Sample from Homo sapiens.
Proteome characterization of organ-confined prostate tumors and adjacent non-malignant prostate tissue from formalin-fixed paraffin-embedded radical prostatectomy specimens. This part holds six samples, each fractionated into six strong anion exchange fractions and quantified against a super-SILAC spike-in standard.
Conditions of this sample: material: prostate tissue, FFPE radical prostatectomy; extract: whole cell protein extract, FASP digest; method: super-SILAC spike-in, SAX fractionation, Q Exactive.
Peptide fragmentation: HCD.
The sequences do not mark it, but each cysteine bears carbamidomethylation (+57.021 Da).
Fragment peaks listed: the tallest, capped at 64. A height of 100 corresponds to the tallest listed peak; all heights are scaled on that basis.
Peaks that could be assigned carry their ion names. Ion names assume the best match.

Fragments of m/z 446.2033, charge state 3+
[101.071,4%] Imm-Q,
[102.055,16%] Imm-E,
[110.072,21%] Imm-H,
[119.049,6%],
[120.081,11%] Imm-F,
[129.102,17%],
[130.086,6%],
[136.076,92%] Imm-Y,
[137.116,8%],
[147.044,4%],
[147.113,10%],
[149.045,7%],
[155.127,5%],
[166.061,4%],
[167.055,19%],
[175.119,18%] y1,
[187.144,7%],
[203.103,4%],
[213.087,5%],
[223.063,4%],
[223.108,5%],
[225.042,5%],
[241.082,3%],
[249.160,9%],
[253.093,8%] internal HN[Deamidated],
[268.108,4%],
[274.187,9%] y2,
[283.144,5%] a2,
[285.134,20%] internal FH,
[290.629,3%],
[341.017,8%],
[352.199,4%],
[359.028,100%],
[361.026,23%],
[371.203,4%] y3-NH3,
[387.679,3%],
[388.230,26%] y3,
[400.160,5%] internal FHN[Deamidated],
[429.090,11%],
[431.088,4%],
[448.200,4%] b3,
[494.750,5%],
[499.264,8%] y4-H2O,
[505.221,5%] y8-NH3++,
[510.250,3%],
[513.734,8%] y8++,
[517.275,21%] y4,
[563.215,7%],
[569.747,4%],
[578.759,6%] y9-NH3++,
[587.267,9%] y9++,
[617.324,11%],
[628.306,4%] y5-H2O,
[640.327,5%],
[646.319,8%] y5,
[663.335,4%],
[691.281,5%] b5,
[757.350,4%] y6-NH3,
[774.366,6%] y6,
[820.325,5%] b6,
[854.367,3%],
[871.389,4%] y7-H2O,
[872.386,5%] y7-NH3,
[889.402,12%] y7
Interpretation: YFHN[Deamidated]QEENVR (95%)
Modified residues: deamidation on N4; Elemental formula: C58H81N17O20; Calculated mass: 1335.5844 Da; Neutral mass: 1335.588 Da